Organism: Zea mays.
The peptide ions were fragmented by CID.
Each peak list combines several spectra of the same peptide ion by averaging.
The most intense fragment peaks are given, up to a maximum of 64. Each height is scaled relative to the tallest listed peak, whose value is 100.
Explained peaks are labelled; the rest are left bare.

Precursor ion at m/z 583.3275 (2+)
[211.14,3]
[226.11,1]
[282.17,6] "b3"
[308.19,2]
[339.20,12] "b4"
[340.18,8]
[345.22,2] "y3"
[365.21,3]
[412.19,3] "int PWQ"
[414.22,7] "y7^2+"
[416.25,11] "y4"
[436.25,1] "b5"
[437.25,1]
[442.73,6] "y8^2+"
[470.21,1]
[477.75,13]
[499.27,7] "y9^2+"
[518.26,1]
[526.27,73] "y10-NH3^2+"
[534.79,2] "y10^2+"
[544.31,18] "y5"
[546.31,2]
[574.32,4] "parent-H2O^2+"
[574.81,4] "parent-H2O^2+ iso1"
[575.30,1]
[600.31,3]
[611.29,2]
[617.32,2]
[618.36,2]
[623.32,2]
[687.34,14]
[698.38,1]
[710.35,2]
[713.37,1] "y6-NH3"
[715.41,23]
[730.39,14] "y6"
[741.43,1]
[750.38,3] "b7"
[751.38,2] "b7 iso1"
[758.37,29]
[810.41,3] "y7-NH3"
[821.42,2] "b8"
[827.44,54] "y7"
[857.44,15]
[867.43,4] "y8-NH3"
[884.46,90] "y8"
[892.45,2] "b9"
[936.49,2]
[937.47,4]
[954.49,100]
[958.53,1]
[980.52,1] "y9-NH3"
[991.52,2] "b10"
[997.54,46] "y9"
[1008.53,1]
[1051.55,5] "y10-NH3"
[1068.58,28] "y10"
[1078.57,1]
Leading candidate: PALGPWQAAVR, very high
Mods: none | Chemical formula: C54H84N16O13 | Matched intensity: 63% | Order not shown by the fragments: none